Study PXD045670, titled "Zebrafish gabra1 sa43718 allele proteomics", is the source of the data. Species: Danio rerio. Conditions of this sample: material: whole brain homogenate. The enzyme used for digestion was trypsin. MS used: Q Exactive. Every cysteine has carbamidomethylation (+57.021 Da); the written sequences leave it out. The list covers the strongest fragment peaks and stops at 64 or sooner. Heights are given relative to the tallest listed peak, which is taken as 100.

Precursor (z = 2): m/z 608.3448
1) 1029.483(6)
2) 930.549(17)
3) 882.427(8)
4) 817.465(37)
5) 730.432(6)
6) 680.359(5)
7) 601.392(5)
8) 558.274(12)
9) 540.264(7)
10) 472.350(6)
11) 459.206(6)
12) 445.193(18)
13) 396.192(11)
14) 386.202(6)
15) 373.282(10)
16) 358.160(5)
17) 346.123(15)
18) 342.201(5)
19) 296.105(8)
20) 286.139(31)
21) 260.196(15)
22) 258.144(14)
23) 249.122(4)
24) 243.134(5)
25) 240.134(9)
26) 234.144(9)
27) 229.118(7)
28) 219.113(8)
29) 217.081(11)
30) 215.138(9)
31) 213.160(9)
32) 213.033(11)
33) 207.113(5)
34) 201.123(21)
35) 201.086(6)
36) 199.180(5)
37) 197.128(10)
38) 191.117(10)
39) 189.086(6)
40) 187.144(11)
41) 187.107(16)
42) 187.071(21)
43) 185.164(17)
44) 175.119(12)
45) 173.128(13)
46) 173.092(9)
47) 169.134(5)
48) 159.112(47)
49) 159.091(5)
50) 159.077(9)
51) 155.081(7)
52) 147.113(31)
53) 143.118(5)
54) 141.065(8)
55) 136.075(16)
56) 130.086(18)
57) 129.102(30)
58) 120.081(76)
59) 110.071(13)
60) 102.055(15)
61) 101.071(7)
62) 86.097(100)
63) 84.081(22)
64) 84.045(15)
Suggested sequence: ADVLSEEVILK
Assignment confidence: very strong
Mods: none
Formula: C54H94N12O19
Calculated monoisotopic mass: 1214.6758 Da
Precursor mass error: -0.6 ppm
Intensity explained: 49%
Bonds covered: 9 of 10
Species: Danio rerio
Order taken from the database: A1-D2
Peak assignments:
* 84.045 = Imm-E-H2O
* 84.081 = Imm-K-NH3
* 86.097 = Imm-L/I
* 102.055 = Imm-E
* 129.102 = y1-H2O+
* 130.086 = y1-NH3+
* 147.113 = y1+
* 159.077 = a2+
* 187.071 = b2+
* 258.144 = a3+
* 260.196 = y2+
* 286.139 = b3+
* 342.201 = internal EVI
* 346.123 = internal SEE
* 358.160 = internal EEV
* 373.282 = y3+
* 445.193 = internal SEEV
* 459.206 = internal LSEE
* 472.350 = y4+
* 601.392 = y5+
* 730.432 = y6+
* 817.465 = y7+
* 930.549 = y8+